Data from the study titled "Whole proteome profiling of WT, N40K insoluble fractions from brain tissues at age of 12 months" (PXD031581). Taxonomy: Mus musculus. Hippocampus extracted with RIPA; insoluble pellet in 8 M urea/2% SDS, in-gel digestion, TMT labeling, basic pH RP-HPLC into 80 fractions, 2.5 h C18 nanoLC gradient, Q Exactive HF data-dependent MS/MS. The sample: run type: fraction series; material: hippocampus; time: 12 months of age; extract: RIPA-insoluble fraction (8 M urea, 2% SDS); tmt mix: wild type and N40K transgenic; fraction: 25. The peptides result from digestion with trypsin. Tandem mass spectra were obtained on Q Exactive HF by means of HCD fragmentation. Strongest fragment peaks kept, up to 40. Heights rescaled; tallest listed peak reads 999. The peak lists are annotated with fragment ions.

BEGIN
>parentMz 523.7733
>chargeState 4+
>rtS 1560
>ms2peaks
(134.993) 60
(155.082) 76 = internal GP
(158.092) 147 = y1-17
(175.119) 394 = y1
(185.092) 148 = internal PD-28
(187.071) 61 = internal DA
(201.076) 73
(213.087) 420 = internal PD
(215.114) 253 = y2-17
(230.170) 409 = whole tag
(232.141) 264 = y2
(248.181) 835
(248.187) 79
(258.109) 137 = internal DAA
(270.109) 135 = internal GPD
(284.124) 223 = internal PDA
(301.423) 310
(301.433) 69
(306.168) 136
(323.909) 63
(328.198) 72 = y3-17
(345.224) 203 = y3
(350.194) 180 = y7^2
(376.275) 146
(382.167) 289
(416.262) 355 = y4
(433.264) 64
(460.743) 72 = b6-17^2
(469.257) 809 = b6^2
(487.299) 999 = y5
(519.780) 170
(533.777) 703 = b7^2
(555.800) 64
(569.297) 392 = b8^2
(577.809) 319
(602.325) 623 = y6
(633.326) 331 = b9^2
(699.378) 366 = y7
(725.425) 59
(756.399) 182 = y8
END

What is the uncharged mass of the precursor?
Take the m/z, subtract 1.00728, multiply what remains by 4, and you get 2091.064 Da.

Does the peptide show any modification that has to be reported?
Yes, the peptide carries a TMT 6/10/11-plex tag on the N-terminus and deamidation on N6.

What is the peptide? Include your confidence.
(tmt)-LREHGN(deam)EAQAGPDAALGR
How sure: 90%
Other possibilities: -